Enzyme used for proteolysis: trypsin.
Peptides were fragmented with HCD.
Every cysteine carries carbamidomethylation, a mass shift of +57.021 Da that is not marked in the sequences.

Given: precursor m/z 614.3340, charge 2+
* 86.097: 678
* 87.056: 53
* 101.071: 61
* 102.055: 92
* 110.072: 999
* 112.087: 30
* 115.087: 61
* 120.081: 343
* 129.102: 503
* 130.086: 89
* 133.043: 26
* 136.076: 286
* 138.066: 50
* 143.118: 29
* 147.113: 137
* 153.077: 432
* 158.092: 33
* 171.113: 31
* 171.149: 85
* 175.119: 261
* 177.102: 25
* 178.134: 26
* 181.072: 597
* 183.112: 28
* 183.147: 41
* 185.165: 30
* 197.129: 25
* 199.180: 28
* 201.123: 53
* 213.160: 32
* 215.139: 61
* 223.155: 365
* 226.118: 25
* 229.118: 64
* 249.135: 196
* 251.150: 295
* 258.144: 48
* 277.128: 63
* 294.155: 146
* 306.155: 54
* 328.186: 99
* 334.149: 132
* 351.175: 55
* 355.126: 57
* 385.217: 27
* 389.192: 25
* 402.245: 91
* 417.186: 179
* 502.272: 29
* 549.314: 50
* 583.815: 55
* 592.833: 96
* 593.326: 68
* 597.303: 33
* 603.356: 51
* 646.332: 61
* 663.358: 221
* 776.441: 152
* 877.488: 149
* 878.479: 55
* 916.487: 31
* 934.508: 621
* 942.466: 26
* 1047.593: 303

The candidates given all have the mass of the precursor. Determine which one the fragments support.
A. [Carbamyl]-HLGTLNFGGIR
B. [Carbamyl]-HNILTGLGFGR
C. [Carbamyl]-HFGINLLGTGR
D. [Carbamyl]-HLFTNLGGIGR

A fits best.

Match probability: 0.99
Explained peaks: 175.119: y_1; 402.245: y_4; 549.314: y_5; 663.358: y_6; 776.441: y_7; 877.488: y_8; 934.508: y_9; 1047.593: y_10; 181.072: b_1; 294.155: b_2; 351.175: b_3; 158.092: y_1-17; 385.217: y_4-17; 646.332: y_6-17; 153.077: a_1; 143.118: int. LG-28; 171.113: int. LG; 197.129: int. TL-18; 215.139: int. TL; 86.097: imm L/I; 87.056: imm N; 110.072: imm H; 112.087: imm R-17; 120.081: imm F